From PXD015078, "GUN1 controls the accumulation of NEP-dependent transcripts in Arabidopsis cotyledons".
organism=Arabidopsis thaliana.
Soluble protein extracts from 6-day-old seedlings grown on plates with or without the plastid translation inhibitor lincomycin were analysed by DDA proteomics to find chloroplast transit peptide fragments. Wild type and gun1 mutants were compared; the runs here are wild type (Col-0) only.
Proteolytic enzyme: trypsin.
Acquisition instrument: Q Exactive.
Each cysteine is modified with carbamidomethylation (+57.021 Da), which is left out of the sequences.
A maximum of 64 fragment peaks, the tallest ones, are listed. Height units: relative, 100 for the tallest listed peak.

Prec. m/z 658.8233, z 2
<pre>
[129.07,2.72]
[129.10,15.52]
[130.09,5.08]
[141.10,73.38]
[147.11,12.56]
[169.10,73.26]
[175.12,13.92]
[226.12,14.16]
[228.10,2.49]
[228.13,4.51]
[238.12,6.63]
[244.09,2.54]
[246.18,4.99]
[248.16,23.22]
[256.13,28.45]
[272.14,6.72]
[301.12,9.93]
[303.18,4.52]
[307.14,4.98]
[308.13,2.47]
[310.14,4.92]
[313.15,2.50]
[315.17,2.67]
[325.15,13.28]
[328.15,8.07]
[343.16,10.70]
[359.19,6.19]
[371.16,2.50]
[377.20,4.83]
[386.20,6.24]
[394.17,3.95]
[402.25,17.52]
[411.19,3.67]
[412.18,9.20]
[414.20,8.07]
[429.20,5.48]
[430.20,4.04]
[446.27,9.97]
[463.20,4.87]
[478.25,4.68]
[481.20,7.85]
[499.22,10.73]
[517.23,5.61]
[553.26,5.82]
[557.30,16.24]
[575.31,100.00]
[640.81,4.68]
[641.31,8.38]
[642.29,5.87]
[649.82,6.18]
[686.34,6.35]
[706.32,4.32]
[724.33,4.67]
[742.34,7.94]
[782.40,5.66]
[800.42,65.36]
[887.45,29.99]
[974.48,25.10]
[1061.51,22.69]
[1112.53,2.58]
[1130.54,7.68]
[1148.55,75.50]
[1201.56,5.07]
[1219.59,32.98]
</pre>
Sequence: PASSSSPQPTETK
Match probability: 99%
Modifications: none | Mass error: +4.9 ppm | Bonds covered: 11 of 12 | Residues the ladder does not order: P7-Q8
Peak assignments: {"575.31": "y5", "1148.55": "y11", "141.10": "a2", "169.10": "b2", "800.42": "y7", "1219.59": "y12", "887.45": "y8", "256.13": "b3", "974.48": "y9", "248.16": "y2", "1061.51": "y10", "557.30": "y5-H2O", "129.10": "y1-H2O", "226.12": "internal-PQ", "325.15": "b4-H2O", "147.11": "y1", "499.22": "b6-H2O", "343.16": "b4", "412.18": "b5-H2O", "328.15": "internal-PTE", "742.34": "b8", "1130.54": "y11-H2O", "238.12": "b3-H2O", "686.34": "y6-NH3", "359.19": "y3-H2O", "649.82": "precursor-H2O++", "553.26": "internal-PQPTE", "782.40": "y7-H2O", "517.23": "b6", "429.20": "internal-PTET", "130.09": "y1-NH3", "310.14": "internal-PTE-H2O", "377.20": "y3", "478.25": "y4", "724.33": "b8-H2O", "228.13": "a3", "430.20": "b5", "315.17": "a4", "313.15": "internal-SPQ"}